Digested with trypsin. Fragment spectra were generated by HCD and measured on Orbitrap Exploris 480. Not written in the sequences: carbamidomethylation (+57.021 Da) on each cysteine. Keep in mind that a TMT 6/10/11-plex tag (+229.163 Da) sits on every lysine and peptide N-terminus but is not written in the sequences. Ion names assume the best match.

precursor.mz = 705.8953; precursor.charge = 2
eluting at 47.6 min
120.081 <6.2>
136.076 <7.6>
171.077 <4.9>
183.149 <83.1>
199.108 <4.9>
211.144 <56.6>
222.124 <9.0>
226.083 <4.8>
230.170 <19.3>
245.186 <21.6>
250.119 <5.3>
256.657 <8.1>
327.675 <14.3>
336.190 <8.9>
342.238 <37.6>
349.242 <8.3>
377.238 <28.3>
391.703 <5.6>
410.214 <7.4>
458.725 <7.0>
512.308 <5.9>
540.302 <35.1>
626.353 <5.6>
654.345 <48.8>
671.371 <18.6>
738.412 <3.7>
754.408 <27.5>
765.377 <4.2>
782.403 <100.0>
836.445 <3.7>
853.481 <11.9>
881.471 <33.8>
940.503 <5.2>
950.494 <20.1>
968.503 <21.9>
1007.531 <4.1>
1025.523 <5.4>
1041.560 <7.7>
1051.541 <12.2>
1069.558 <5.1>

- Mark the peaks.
  245.186  y2 +LL
342.238  y3 +P
377.238  b1 +F
540.302  b2 +Y
654.345  b3 +N
782.403  b4 +Q
881.471  b5 +V
968.503  b6 +S
1069.558  b7 +T
853.481  y8-H2O
765.377  b4-NH3
950.494  b6-H2O
1051.541  b7-H2O
349.242  a1
512.308  a2
626.353  a3
754.408  a4
940.503  a6
1041.560  a7
183.149  internal-PL-CO
199.108  internal-TP
211.144  internal-PL
120.081  imm F
136.076  imm Y
230.170  intact tag

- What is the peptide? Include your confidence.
  1. FYNQVSTPLL (confident)